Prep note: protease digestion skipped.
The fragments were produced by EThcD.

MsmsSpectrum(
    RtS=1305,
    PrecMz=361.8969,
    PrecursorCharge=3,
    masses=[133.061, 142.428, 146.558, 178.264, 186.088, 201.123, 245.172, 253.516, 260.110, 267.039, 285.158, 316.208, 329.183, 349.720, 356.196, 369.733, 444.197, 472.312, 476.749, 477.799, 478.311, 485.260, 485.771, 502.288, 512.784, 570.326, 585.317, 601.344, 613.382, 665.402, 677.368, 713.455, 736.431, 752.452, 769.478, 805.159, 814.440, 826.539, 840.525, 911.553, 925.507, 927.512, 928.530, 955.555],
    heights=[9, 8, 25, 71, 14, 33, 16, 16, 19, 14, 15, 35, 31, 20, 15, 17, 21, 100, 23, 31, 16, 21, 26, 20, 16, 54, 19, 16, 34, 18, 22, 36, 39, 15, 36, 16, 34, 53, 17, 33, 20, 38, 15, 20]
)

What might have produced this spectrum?
RAARLQLQK (confidence 99%)

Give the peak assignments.
245.17 = c2+, 316.21 = c3+, 472.31 = c4+, 477.80 = c8++, 613.38 = z5+, 713.46 = c6+, 769.48 = z6+, 826.54 = c7+, 840.53 = z7+, 911.55 = z8+